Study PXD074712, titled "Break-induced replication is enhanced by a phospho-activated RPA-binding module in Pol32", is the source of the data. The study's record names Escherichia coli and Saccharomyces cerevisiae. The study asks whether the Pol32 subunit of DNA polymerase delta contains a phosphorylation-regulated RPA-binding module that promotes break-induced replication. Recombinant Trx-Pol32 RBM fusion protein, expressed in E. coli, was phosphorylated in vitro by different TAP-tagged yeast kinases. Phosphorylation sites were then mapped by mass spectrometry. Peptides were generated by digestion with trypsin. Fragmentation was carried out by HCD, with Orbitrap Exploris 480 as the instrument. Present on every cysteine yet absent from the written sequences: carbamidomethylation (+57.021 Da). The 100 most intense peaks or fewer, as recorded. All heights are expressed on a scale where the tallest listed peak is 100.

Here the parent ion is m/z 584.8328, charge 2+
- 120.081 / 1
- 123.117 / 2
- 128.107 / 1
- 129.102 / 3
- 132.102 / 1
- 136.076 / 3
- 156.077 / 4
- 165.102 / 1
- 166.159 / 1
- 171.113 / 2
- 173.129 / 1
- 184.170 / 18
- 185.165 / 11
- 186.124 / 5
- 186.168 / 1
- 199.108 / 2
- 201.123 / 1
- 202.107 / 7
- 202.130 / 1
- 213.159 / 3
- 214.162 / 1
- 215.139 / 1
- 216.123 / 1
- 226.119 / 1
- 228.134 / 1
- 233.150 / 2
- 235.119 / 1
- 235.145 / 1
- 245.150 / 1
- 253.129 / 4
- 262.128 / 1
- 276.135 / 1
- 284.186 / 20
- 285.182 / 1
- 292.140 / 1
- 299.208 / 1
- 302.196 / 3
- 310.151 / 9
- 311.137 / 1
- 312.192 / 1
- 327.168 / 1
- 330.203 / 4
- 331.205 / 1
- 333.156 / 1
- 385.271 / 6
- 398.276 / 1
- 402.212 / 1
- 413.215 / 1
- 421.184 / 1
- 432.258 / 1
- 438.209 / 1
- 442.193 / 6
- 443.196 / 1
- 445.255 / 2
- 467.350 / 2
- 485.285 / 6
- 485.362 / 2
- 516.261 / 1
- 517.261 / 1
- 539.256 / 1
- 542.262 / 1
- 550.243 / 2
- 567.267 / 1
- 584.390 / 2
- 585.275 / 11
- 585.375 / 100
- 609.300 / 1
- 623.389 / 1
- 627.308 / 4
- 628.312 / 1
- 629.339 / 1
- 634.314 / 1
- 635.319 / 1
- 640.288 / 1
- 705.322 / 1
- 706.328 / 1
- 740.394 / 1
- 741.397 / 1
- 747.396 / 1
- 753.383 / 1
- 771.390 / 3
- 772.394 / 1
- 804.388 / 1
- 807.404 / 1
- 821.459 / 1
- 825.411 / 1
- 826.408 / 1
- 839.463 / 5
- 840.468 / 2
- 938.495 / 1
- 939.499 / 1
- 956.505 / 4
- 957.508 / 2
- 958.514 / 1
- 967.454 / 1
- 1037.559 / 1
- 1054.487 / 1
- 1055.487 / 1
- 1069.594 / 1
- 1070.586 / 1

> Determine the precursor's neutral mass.
1167.651 Da, calculated as (m/z − 1.00728) × 2.

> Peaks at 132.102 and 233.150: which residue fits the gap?
That is a gap of 101.048, so it matches threonine (T) (residue mass 101.048).

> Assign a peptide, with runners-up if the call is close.
1) VLGKPQTDPTL, probability 99%

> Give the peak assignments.
132.102 y1 | 185.165 a2 | 186.168 a2 isotope | 213.159 b2 | 214.162 b2 isotope | 215.139 y2-H2O | 233.150 y2 | 299.208 internal LGK | 312.192 y3-H2O | 327.168 internal PQT | 330.203 y3 | 331.205 y3 isotope | 398.276 b4 | 442.193 internal PQTD | 443.196 internal PQTD isotope | 623.389 b6 | 753.383 y7-H2O | 771.390 y7 | 772.394 y7 isotope | 821.459 b8-H2O | 839.463 b8 | 840.468 b8 isotope | 938.495 y9-H2O | 939.499 y9-H2O isotope | 956.505 y9 | 957.508 y9 isotope | 958.514 y9 2nd isotope | 1037.559 b10 | 1069.594 y10

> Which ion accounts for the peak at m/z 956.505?
m/z 956.505, ion y9, the last 9 residues (GKPQTDPTL), charge 1+.

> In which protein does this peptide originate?
cAMP-activated global transcriptional regulator CRP (crp, P0ACK0, Escherichia coli), residues 2 to 12.

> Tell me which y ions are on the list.
y1, y2, y3, y7, y9 and y10.

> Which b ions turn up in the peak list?
b2, b4, b6, b8 and b10.